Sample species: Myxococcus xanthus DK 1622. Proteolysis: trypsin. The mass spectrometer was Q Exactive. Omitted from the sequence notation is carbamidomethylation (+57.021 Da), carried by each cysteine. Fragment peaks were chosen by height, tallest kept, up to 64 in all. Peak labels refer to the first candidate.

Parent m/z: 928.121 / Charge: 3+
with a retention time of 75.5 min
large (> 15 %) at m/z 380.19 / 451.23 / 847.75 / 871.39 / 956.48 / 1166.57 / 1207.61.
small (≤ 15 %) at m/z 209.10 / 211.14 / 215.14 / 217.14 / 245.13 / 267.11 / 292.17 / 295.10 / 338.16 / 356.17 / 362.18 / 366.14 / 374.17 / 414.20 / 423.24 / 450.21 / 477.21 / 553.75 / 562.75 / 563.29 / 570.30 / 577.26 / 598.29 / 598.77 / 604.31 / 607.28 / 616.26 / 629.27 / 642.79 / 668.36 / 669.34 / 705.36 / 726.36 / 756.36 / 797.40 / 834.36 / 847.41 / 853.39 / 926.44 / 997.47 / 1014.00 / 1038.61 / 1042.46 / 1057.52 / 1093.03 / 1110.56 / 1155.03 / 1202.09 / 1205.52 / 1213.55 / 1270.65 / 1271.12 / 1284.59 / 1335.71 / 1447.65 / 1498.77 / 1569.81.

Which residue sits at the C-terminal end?
Arginine (R).

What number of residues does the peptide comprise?
The peptide is 26 residues long.

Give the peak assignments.
450.21 = y(4), 563.29 = y(5) +L, 726.36 = y(6) +Y, 797.40 = y(7) +A, 926.44 = y(8) +E, 997.47 = y(9) +A, 1110.56 = y(10) +L, 1207.61 = y(11) +P, 604.31 = y(11)++, 1335.71 = y(12) +K, 668.36 = y(12)++, 1498.77 = y(13) +Y, 1569.81 = y(14) +A, 956.48 = y(18)++, 1014.00 = y(19)++ +D, 1057.52 = y(20)++ +S, 1093.03 = y(21)++ +A, 1166.57 = y(22)++ +F, 1202.09 = y(23)++ +A, 847.41 = y(24)+++ +H, 380.19 = b(3) +LEH, 451.23 = b(4) +A, 598.29 = b(5) +F, 669.34 = b(6) +A, 756.36 = b(7) +S, 871.39 = b(8) +D, 1213.55 = b(12), 607.28 = b(12)++, 1284.59 = b(13) +A, 642.79 = b(13)++, 1447.65 = b(14) +Y, 362.18 = b(3)-H2O, 853.39 = b(8)-H2O, 562.75 = b(11)-H2O++, 215.14 = a(2), 423.24 = a(4), 570.30 = a(5), 209.10 = internal-HA, 211.14 = internal-PL, 267.11 = internal-EH, 292.17 = internal-YK, 356.17 = internal-HAF, 414.20 = internal-PSSAA, 577.26 = internal-PSSAAY, 847.75 = y(24)+++ M+1

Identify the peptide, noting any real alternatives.
1. LEHAFASDPSSAAYKPLAEAYLSMGR (confidence 99%)